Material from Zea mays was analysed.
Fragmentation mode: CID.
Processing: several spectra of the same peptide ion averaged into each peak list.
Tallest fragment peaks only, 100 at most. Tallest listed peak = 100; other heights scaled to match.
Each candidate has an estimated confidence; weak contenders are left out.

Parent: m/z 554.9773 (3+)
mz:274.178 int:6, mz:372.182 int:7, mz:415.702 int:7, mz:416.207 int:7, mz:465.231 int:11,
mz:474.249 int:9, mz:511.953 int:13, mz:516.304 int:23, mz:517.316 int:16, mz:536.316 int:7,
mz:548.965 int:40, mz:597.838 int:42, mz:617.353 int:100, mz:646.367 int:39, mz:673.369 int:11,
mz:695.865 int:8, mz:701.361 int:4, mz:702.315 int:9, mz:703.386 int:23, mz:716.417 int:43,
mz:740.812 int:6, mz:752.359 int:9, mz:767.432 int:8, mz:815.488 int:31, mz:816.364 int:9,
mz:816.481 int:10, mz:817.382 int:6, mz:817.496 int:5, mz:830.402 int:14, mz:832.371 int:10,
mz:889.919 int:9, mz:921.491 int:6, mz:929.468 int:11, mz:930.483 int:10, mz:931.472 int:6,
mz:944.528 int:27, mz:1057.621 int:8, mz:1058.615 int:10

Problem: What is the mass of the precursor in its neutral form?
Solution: Take the m/z, subtract 1.00728, multiply what remains by 3, and you get 1661.910 Da.

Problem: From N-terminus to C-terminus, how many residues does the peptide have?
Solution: 14 amino acid residues.

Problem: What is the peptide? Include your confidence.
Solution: EKNPHLEVVTELVR
Confidence: confident, 99%

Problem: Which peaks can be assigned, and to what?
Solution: 274.178 y(2), 516.304 y(4), 617.353 y(5), 716.417 y(6), 815.488 y(7), 944.528 y(8), 1057.621 y(9), 597.838 y(10)^2, 646.367 y(11)^2, 703.386 y(12)^2, 767.432 y(13)^2, 511.953 y(13)^3, 372.182 b(3), 474.249 b(8)^2, 701.361 b(6)-18, 830.402 b(7)-18, 415.702 b(7)-18^2, 416.207 b(7)-17^2, 929.468 b(8)-18, 465.231 b(8)-18^2, 548.965 p-18^3, 517.316 y(4)+i, 816.481 y(7)+i, 817.496 y(7)+2i, 930.483 b(8)-18+i, 931.472 b(8)-18+2i, 1058.615 y(9)+i